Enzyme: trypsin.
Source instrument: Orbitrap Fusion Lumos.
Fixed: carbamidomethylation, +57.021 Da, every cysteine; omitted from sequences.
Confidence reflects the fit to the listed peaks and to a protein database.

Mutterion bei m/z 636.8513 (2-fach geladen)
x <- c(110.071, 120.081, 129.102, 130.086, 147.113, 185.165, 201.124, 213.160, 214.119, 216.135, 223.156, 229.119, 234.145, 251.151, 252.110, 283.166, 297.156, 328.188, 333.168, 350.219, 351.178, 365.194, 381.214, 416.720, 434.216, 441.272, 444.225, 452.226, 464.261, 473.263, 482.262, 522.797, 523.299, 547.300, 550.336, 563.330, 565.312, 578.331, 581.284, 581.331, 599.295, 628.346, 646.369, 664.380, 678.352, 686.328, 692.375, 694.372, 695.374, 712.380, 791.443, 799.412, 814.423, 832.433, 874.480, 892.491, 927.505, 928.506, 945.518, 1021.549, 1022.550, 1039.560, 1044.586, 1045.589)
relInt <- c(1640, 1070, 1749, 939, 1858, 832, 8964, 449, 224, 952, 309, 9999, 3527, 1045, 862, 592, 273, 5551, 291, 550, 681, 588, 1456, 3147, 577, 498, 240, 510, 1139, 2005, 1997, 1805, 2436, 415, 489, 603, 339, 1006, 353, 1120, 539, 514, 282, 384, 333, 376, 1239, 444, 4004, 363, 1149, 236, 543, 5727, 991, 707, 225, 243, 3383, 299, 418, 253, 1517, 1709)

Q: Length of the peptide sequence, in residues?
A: Peptide length = 11 residues.

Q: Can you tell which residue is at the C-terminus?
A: Lysine, written K.

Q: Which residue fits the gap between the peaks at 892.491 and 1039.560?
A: Gap 147.069: phenylalanine (F), residue mass 147.068.

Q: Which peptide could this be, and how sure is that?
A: DIVLHNVTFSK [confident]

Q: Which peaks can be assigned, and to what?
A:
  110.071 imm H
  120.081 imm F
  129.102 y1-H2O
  130.086 y1-NH3
  147.113 y1
  185.165 internal-IV-CO
  201.124 a2
  213.160 internal-IV
  214.119 internal-NV
  216.135 y2-H2O
  223.156 internal-LH-CO
  229.119 b2
  234.145 y2
  251.151 internal-LH
  252.110 internal-HN
  328.188 b3
  350.219 internal-VLH
  351.178 internal-HNV
  365.194 internal-LHN
  381.214 y3
  416.720 y7²⁺
  441.272 b4
  452.226 internal-HNVT
  464.261 y8-H2O²⁺
  473.263 y8²⁺
  482.262 y4
  522.797 y9²⁺
  550.336 a5
  578.331 b5
  581.331 y5
  664.380 a6
  678.352 y6-NH3
  692.375 b6
  695.374 y6
  791.443 b7
  814.423 y7-H2O
  832.433 y7
  874.480 b8-H2O
  892.491 b8
  927.505 y8-H2O
  928.506 y8-H2O+i
  945.518 y8
  1021.549 b9-H2O
  1039.560 b9
  1044.586 y9
  1045.589 y9+i

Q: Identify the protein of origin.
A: CARDB domain-containing protein (PIOMA14_I_1237, A0A0S3UJS1), residues 231 to 241; it is shared, with other genes numbering 9.

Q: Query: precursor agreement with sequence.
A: Error +0.5 ppm vs. calculated m/z 636.8510.